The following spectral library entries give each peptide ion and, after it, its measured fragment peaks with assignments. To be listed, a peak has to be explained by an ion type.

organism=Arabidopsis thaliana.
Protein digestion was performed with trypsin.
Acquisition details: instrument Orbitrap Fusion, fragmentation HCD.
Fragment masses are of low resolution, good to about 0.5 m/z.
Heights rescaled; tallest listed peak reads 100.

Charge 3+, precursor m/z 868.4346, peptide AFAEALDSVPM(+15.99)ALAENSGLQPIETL
'572.49': 100 "y5"
'233.19': 83 "y2"
'573.38': 42 "y5+i"
'490.35': 40 "b5"
'419.24': 39 "b4"
'219.06': 33 "b2"
'401.23': 33 "b4-18"
'603.36': 32 "b6"
'904.51': 31 "b9"
'700.40': 27 "y6"
'805.41': 23 "b8"
'362.22': 20 "y3"
'718.40': 19 "b7"
'290.11': 18 "b3"
'472.26': 18 "b5-18"
'813.48': 15 "y7"
Estimated confidence: secure

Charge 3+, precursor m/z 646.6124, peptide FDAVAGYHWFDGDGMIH
'263.14': 100 "b2"
'235.13': 74 "a2"
'334.18': 62 "b3"
'608.08': 48 "y10^2"
'269.12': 30 "y2"
'753.75': 27 "y13^2"
'629.41': 25 "y6"
'895.92': 25 "y16^2"
'1077.60': 24 "y9"
'838.57': 21 "y15^2"
'891.49': 19 "y8"
'1078.42': 10 "y9+i"
'717.95': 9 "y12^2"
'286.67': 8 "y5^2"
'457.35': 8 "y4"
'630.25': 6 "y6+i"
'891.89': 6 "b16^2"
Estimated confidence: secure